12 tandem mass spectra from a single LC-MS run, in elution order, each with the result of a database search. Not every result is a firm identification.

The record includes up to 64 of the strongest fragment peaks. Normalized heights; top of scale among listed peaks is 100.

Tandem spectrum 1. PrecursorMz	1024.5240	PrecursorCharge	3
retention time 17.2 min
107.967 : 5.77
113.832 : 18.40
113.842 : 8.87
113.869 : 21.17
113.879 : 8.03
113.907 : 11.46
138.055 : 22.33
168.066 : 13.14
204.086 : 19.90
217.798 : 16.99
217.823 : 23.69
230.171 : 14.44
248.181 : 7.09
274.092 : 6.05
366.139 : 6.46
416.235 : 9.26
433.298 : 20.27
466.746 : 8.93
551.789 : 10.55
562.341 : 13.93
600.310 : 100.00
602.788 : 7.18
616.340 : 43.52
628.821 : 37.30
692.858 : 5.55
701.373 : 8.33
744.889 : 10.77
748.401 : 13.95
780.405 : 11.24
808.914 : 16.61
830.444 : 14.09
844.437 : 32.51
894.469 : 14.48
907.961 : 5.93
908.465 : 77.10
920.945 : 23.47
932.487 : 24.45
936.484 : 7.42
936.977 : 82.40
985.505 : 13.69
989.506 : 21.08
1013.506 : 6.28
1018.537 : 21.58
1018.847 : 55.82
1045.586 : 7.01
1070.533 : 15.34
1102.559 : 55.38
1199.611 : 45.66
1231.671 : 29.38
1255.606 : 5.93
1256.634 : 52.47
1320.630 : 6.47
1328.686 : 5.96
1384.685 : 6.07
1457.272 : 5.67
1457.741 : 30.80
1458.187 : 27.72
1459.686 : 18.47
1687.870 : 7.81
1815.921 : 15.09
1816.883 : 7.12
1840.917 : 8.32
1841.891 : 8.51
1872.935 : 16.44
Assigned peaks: [(600.310, "y10^2"), (936.977, "b16^2"), (908.465, "b15^2"), (1018.847, "prec-NH3^3"), (1102.559, "y9"), (1256.634, "y11"), (1199.611, "y10"), (616.340, "b8^2"), (628.821, "y11^2"), (844.437, "b14^2"), (1231.671, "b8"), (932.487, "y7"), (920.945, "y18^2"), (989.506, "y8"), (433.298, "y2"), (808.914, "b13^2"), (1872.935, "b16"), (1070.533, "b19^2"), (1815.921, "b15"), (230.171, "whole tag"), (748.401, "y5"), (562.341, "y3"), (985.505, "b17^2"), (780.405, "b12^2"), (744.889, "b11^2"), (551.789, "y9^2"), (416.235, "b2"), (466.746, "y7^2"), (701.373, "b10^2"), (1687.870, "b14"), (1384.685, "y12"), (1255.606, "b23^2"), (692.858, "y12^2")]
Peptide matches:
- (tmt)-GETGNK(tmt)GEP(ox)GSAGAQGPP(ox)GPSGEEGK(tmt) | 0.75
Measured neutral mass: 3070.550 Da

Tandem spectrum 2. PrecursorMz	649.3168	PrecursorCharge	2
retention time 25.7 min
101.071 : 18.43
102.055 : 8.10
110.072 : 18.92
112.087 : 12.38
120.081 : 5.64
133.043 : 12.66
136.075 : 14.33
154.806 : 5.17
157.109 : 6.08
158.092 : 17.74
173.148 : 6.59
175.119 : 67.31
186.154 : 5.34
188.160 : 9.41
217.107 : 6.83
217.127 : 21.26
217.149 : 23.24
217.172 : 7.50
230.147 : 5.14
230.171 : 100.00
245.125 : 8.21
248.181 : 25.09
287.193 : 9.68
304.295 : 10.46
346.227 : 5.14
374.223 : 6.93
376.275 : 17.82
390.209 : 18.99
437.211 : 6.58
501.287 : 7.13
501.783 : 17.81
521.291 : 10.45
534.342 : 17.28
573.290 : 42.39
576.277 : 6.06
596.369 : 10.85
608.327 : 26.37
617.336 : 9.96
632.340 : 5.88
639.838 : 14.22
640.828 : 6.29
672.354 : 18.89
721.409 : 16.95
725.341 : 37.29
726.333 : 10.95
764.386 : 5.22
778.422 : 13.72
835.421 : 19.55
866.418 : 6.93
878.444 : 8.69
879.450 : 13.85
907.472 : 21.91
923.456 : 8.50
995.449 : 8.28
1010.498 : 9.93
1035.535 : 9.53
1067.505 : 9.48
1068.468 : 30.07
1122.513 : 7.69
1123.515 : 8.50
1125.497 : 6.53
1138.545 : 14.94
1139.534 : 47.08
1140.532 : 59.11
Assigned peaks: [(230.171, "whole tag"), (175.119, "y1"), (573.290, "b3"), (725.341, "y5"), (835.421, "b5"), (672.354, "b4"), (101.071, "Imm-Q"), (158.092, "y1-NH3"), (136.075, "Imm-Y"), (133.043, "Imm-C(cam)"), (112.087, "Imm-R-NH3"), (1123.515, "b7"), (995.449, "b6"), (157.109, "y1-H2O")]
Peptide matches:
- (tmt)-PMDVYC(cam)QR | 0.95
Modified residues: a TMT 6/10/11-plex tag on the N-terminus and carbamidomethylation on C6
Mass error: +2.5 ppm
Share of listed intensity explained: 37%
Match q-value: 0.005
Measured neutral mass: 1296.619 Da
Order not fixed by the main ion series: P1-D3

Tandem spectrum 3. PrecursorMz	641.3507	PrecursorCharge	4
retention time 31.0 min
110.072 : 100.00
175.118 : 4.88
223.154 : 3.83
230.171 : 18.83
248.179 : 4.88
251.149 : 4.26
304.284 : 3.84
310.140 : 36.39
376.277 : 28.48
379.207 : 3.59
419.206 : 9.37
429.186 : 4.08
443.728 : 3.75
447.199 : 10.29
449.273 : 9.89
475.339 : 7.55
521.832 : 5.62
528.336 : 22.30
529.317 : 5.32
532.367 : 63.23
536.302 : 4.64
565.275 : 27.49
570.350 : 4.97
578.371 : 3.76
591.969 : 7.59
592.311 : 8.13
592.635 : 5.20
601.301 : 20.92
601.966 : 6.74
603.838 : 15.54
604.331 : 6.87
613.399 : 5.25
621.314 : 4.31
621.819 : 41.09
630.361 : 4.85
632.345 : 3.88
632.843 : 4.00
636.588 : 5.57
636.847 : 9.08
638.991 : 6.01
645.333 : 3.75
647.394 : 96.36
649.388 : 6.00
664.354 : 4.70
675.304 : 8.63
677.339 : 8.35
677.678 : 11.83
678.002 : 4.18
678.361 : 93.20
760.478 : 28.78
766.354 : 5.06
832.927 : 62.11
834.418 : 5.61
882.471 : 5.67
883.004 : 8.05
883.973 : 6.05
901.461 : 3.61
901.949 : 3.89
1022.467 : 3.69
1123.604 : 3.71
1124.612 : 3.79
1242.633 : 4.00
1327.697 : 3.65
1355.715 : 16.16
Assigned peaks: [(110.072, "Imm-H"), (647.394, "y4"), (678.361, "b10^2"), (532.367, "y3"), (832.927, "b13^2"), (621.819, "b9^2"), (310.140, "int. PPD"), (760.478, "y5"), (376.277, "y1"), (565.275, "b8^2"), (601.301, "b14^3"), (230.171, "whole tag"), (1355.715, "b10"), (603.838, "y9^2"), (677.678, "b16^3 isotope"), (447.199, "int. PPDH"), (449.273, "y6^2"), (636.847, "prec-NH3^4"), (677.339, "b16^3"), (475.339, "y2"), (630.361, "y4-NH3"), (251.149, "int. HL"), (1242.633, "b9"), (223.154, "int. HL-CO"), (443.728, "b6^2"), (901.461, "b14^2"), (379.207, "b5^2")]
Peptide matches:
- (tmt)-AANRDENEIIPPDHLN(deam)GVK(tmt) with an M+1 precursor | 0.90
Modified residues: a TMT 6/10/11-plex tag on the N-terminus, deamidation on N16 and a TMT 6/10/11-plex tag on K19
Share of listed intensity explained: 77%
Measured neutral mass: 2561.374 Da (M+1 peak)
Order not fixed by the main ion series: A1-D5, N7-E8, P11-D13

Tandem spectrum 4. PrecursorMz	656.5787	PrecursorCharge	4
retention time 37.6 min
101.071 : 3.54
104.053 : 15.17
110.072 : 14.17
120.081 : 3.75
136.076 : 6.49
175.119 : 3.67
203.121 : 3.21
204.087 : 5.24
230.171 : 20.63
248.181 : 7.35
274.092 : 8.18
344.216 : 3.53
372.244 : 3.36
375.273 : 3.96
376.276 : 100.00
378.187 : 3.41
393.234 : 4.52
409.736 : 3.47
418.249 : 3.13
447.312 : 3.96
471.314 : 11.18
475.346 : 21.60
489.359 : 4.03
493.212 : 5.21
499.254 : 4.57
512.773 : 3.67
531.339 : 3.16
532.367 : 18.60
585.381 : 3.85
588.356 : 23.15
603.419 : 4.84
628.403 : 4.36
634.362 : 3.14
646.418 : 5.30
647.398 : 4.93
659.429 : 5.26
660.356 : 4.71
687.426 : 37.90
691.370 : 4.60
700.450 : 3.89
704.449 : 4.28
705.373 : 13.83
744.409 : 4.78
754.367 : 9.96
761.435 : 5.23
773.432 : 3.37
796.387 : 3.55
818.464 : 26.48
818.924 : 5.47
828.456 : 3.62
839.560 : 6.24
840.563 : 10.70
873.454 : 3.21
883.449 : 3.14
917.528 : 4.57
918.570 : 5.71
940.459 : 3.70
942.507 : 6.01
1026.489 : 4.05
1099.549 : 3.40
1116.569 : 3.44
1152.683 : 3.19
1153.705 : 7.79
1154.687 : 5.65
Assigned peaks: [(376.276, "y1"), (687.426, "b5"), (818.464, "b6"), (588.356, "b4"), (475.346, "y2"), (230.171, "whole tag"), (532.367, "y3"), (104.053, "Imm-M"), (110.072, "Imm-H"), (705.373, "b12-H3PO4^2"), (754.367, "b12^2"), (646.418, "y4"), (659.429, "a5"), (761.435, "y5"), (744.409, "y5-NH3"), (917.528, "b7"), (628.403, "y4-H2O"), (940.459, "b16-H3PO4^2"), (1116.569, "y8"), (1099.549, "y8-NH3"), (873.454, "y6-NH3"), (531.339, "b3"), (418.249, "b2")]
Peptide matches:
- (tmt)-STIGVMVTAS(ph)HNPEEDNGVK(tmt) | 0.80
- (tmt)-STIGVMVT(ph)ASHNPEEDNGVK(tmt) | 0.15
Measured neutral mass: 2622.286 Da

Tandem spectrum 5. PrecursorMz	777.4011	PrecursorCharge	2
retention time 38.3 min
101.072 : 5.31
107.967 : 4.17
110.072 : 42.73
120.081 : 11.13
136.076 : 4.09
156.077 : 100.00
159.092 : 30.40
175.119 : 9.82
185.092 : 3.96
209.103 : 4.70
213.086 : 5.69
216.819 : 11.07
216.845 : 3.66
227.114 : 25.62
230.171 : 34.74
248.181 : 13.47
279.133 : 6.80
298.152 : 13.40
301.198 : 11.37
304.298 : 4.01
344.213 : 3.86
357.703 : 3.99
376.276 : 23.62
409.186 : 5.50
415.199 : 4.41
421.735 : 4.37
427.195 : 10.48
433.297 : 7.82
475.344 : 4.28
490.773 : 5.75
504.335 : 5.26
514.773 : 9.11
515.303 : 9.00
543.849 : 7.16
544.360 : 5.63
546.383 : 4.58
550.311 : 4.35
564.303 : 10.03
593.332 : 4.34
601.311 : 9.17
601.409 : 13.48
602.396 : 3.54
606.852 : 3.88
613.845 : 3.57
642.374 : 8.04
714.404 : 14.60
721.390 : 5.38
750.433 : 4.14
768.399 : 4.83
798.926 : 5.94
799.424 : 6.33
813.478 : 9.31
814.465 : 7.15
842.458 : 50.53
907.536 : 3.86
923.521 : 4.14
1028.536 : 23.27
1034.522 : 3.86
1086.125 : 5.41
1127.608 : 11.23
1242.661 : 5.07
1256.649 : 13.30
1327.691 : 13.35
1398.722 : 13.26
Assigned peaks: [(156.077, "y1"), (842.458, "b5"), (110.072, "Imm-H"), (230.171, "whole tag"), (159.092, "Imm-W"), (227.114, "y2"), (1028.536, "b6"), (714.404, "b4"), (298.152, "y3"), (1327.691, "b9"), (1256.649, "b8"), (1398.722, "b10"), (1127.608, "b7"), (427.195, "y4"), (601.311, "b3"), (814.465, "a5"), (409.186, "y4-H2O"), (101.072, "Imm-Q"), (768.399, "prec-H2O^2"), (209.103, "y2-H2O"), (415.199, "int. WVE"), (344.213, "b1")]
Peptide matches:
- (tmt)-NQELQWVEAAH | 0.99
Modified residues: a TMT 6/10/11-plex tag on the N-terminus
Mass error: +2.5 ppm
Share of listed intensity explained: 61%
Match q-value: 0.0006
Measured neutral mass: 1552.788 Da
Order not fixed by the main ion series: Q2-E3

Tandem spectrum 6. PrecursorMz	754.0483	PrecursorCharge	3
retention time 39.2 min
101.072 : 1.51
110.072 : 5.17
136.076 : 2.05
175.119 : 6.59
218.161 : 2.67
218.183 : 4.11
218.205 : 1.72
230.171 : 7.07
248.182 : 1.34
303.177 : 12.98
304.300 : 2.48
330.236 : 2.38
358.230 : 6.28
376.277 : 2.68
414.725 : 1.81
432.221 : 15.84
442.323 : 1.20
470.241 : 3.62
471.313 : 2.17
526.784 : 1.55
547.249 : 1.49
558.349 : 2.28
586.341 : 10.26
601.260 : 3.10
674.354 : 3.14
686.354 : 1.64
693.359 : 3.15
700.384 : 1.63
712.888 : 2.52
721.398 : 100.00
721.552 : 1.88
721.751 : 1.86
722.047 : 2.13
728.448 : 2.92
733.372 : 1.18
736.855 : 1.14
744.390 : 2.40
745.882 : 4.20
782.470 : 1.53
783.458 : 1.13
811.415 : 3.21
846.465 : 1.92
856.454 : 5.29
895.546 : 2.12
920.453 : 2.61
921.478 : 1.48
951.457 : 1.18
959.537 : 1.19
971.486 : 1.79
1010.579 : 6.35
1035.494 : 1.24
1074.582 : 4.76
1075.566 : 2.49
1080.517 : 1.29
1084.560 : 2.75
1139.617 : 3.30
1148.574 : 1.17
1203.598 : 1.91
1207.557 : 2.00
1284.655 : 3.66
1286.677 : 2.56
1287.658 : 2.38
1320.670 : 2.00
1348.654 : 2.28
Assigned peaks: [(230.171, "whole tag"), (175.119, "y1"), (110.072, "Imm-H"), (470.241, "b6^2"), (811.415, "b5"), (674.354, "b4"), (136.076, "Imm-Y"), (1207.557, "y9"), (1320.670, "y10"), (526.784, "b7^2"), (101.072, "Imm-Q"), (921.478, "b6-H2O"), (736.855, "b10^2")]
Peptide matches:
- (tmt)-SELDHQLQEYQQNLER with an M+1 precursor | 0.60
Measured neutral mass: 2259.123 Da (M+1 peak)

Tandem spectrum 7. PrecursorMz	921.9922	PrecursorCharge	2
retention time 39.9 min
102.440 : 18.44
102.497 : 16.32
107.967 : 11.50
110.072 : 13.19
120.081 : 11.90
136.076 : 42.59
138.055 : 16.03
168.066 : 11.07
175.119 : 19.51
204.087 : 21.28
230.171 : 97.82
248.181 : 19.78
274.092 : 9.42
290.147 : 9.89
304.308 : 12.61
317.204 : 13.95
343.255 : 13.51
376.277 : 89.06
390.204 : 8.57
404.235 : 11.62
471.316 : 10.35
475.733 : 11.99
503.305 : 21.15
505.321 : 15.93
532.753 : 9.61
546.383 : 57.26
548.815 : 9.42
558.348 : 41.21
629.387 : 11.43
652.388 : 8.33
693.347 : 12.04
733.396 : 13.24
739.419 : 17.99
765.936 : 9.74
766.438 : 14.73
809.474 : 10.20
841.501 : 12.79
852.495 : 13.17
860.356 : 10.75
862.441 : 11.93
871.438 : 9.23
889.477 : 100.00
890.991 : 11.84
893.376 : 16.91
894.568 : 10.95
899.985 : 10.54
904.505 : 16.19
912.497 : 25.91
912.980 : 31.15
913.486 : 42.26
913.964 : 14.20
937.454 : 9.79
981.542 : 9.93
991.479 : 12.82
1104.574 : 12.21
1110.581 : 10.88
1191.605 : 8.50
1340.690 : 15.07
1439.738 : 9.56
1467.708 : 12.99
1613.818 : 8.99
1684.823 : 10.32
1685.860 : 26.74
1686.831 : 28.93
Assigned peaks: [(230.171, "whole tag"), (376.277, "y1"), (913.486, "prec-NH3^2"), (912.980, "prec-H2O^2"), (503.305, "b3"), (739.419, "y4"), (505.321, "y2"), (1340.690, "y9"), (317.204, "b1"), (733.396, "b5"), (852.495, "y5"), (1467.708, "b11"), (991.479, "b7"), (1104.574, "b8"), (862.441, "b6"), (120.081, "Imm-F"), (404.235, "b2"), (1110.581, "y7"), (981.542, "y6"), (1439.738, "y10"), (1191.605, "b9"), (652.388, "y3")]
Peptide matches:
- (tmt)-SSVTEEELSFEK(tmt) | 0.99
Modified residues: a TMT 6/10/11-plex tag on the N-terminus and a TMT 6/10/11-plex tag on K12
Mass error: +1.9 ppm
Share of listed intensity explained: 39%
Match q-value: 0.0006
Measured neutral mass: 1841.970 Da
Order not fixed by the main ion series: T4-E5

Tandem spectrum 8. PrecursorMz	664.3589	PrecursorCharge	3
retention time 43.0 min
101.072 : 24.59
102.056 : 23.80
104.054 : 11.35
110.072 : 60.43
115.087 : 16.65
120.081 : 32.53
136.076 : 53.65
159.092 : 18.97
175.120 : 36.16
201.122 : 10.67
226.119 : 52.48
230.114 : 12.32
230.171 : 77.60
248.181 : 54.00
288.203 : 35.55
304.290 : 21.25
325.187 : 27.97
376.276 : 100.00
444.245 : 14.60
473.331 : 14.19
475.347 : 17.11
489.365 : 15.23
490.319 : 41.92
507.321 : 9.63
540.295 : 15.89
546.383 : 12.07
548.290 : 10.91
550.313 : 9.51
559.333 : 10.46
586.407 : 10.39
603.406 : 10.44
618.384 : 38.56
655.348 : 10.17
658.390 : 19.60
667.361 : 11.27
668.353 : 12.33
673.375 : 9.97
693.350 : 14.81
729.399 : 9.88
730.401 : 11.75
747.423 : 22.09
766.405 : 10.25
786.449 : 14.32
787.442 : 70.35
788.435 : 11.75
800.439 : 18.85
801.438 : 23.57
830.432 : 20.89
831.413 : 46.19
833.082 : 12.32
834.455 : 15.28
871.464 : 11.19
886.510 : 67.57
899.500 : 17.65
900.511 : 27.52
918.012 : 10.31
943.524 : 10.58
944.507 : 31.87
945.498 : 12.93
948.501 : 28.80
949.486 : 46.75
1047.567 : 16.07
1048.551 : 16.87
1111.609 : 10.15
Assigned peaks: [(230.171, "whole tag"), (110.072, "Imm-H"), (136.076, "Imm-Y"), (831.413, "y6"), (490.319, "b2"), (618.384, "b3"), (175.120, "y1"), (288.203, "y2"), (120.081, "Imm-F"), (944.507, "y7"), (948.501, "b6"), (101.072, "Imm-Q"), (102.056, "Imm-E"), (747.423, "b4"), (1047.567, "b7"), (540.295, "y4"), (834.455, "b5"), (668.353, "y5"), (730.401, "b4-NH3")]
Peptide matches:
- (tmt)-FLQESNVLYQHN(deam)LR | 0.98
Modified residues: a TMT 6/10/11-plex tag on the N-terminus and deamidation on N12
Mass error: +3.7 ppm
Share of listed intensity explained: 40%
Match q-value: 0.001
Measured neutral mass: 1990.055 Da
Order not fixed by the main ion series: F1-L2, H11-N12

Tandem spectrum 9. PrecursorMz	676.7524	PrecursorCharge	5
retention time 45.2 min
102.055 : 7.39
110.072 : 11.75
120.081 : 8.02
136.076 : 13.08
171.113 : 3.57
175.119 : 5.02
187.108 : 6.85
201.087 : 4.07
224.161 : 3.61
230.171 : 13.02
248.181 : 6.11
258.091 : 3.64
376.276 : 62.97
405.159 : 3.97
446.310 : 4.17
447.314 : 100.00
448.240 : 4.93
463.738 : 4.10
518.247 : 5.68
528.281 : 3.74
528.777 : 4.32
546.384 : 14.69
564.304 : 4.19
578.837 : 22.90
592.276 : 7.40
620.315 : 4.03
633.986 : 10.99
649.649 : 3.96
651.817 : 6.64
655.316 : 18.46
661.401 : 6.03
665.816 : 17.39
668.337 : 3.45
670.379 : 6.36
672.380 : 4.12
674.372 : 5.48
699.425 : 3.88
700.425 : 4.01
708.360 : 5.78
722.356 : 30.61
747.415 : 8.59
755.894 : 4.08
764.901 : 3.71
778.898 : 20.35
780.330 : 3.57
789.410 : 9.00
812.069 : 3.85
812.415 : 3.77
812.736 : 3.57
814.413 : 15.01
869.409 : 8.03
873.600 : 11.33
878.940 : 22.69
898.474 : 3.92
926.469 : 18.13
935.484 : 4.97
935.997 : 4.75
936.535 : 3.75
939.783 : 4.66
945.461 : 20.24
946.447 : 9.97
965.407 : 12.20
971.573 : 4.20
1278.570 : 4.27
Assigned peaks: [(447.314, "y2"), (376.276, "y1"), (722.356, "b10^2"), (878.940, "b13^2"), (778.898, "b11^2"), (945.461, "b23^3"), (926.469, "b6"), (665.816, "b9^2"), (814.413, "b12^2"), (546.384, "y3"), (230.171, "whole tag"), (110.072, "Imm-H"), (789.410, "b5"), (120.081, "Imm-F"), (592.276, "b8^2"), (102.055, "Imm-E"), (518.247, "int. PC(cam)FI"), (935.484, "b14^2"), (448.240, "b1"), (463.738, "b6^2"), (755.894, "y12^2"), (201.087, "int. AE"), (405.159, "int. PC(cam)F"), (898.474, "a6"), (812.069, "b19^3"), (258.091, "int. PC(cam)"), (224.161, "y2^2"), (171.113, "int. IG")]
Peptide matches:
- (tmt)-W(diox)VGGQHPC(cam)FIIAEIGQNHQGDLDVAK(tmt) | 0.90
Modified residues: a TMT 6/10/11-plex tag on the N-terminus, dioxidation on W1, carbamidomethylation on C8 and a TMT 6/10/11-plex tag on K26
Mass error: +2.1 ppm
Share of listed intensity explained: 64%
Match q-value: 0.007
Measured neutral mass: 3378.726 Da
Order not fixed by the main ion series: V2-Q5, P7-C8, G15-Q19, G20-D23

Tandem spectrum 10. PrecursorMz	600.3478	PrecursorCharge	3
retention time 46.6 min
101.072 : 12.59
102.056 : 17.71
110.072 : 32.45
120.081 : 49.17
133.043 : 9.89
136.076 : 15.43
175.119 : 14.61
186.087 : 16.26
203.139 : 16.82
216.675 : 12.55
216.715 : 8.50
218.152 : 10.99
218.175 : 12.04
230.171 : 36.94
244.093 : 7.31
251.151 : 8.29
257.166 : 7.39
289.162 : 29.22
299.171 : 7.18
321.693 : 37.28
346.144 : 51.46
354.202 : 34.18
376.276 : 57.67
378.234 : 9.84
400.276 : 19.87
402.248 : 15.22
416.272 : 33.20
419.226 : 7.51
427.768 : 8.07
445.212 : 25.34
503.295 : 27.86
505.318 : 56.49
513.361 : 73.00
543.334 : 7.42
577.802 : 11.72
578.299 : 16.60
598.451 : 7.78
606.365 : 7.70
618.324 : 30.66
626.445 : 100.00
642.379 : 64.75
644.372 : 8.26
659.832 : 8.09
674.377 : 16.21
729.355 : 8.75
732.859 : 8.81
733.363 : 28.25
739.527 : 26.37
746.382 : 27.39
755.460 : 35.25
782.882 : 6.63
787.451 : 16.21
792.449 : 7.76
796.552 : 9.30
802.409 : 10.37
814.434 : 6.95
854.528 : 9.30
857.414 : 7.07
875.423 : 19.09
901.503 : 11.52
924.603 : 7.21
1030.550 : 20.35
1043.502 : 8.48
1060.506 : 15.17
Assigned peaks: [(626.445, "b4"), (513.361, "b3"), (230.171, "whole tag"), (618.324, "y6"), (289.162, "y3"), (503.295, "y5"), (746.382, "y7"), (739.527, "b5"), (400.276, "b2"), (875.423, "y8"), (102.056, "Imm-E"), (578.299, "y11-H2O^2"), (402.248, "y4"), (1060.506, "y10"), (175.119, "y1"), (101.072, "Imm-Q"), (796.552, "b6"), (729.355, "y7-NH3"), (598.451, "a4"), (924.603, "b7"), (299.171, "int. LGQ"), (857.414, "y8-H2O")]
Peptide matches:
- (tmt)-GILILGQEQDTLGGR | 0.99
Modified residues: a TMT 6/10/11-plex tag on the N-terminus
Mass error: +3.6 ppm
Share of listed intensity explained: 39%
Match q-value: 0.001
Measured neutral mass: 1798.022 Da
Order not fixed by the main ion series: G1-I2

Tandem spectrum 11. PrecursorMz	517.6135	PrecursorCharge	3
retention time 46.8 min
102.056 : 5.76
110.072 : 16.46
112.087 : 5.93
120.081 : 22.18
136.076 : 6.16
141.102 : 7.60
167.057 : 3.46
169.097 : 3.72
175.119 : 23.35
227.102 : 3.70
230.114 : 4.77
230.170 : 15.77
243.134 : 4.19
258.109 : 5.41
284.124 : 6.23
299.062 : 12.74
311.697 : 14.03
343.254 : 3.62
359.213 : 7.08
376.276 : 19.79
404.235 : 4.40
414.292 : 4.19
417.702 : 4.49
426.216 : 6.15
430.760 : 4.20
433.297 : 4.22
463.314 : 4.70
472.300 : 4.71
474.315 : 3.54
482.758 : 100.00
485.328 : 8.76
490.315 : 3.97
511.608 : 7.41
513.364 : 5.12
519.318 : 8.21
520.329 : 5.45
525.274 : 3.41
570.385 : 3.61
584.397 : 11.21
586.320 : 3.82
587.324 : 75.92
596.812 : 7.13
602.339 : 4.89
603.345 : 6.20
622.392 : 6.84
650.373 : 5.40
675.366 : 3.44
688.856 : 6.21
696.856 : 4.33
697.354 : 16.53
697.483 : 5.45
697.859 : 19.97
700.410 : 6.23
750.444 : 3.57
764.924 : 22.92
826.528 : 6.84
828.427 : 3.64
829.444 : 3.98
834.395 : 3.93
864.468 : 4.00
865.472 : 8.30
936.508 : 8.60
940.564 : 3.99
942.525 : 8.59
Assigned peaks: [(482.758, "y8^2"), (587.324, "b3"), (175.119, "y1"), (230.170, "whole tag"), (511.608, "prec-H2O^3"), (596.812, "y10^2"), (359.213, "b1"), (700.410, "b4"), (603.345, "y5"), (426.216, "y7^2"), (112.087, "Imm-R-NH3"), (102.056, "Imm-E"), (472.300, "b2"), (417.702, "y7-NH3^2"), (243.134, "int. EL"), (834.395, "y7-NH3"), (586.320, "y5-NH3")]
Peptide matches:
- (tmt)-ELDLPEELVSR with a sodium ion in place of a proton (+21.982 Da) (unlocalised) | 0.90
Measured neutral mass: 1549.819 Da

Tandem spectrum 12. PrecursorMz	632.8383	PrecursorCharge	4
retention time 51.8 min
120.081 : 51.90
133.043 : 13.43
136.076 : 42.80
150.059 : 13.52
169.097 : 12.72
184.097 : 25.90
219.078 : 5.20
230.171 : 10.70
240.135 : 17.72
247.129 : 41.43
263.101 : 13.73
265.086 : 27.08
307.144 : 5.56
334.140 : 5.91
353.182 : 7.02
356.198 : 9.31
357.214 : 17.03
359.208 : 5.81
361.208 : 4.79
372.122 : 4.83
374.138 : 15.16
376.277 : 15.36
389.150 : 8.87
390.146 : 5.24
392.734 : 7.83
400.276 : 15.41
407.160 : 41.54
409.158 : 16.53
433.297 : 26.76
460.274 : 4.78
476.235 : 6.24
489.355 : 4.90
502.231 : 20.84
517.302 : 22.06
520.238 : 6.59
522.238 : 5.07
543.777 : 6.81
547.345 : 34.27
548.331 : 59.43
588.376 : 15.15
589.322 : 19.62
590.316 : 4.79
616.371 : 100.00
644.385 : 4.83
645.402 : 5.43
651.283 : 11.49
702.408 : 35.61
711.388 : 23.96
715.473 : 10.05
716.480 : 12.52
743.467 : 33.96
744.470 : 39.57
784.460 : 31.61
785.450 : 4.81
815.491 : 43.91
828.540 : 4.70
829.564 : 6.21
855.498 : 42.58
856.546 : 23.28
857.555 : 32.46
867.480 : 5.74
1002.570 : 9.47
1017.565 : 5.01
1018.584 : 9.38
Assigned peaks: [(815.491, "b5"), (136.076, "Imm-Y"), (702.408, "b4"), (433.297, "y2"), (711.388, "y4"), (589.322, "b3"), (376.277, "y1"), (374.138, "int. PEM(ox)"), (230.171, "whole tag"), (356.198, "y4^2"), (476.235, "b2"), (867.480, "y6")]
Peptide matches:
- (tmt)-DMIILPEM(ox)VGSMVGVYN(deam)GK(tmt) | 0.45
- (tmt)-DMIILPEMVGSM(ox)VGVYN(deam)GK(tmt) | 0.40
- (tmt)-DMIILP(ox)EMVGSMVGVYN(deam)GK(tmt) | 0.10
Measured neutral mass: 2527.324 Da

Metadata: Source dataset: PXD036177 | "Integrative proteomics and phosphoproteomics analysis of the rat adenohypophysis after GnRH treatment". The biological source of the sample is Rattus norvegicus. Recorded for this sample: material: adenohypophysis; multiplexed conditions: negative control and GnRH (gonadorelin) treated. The proteins underwent trypsin digestion. The fragmentation method was HCD, and the measurements were made on Q Exactive HF.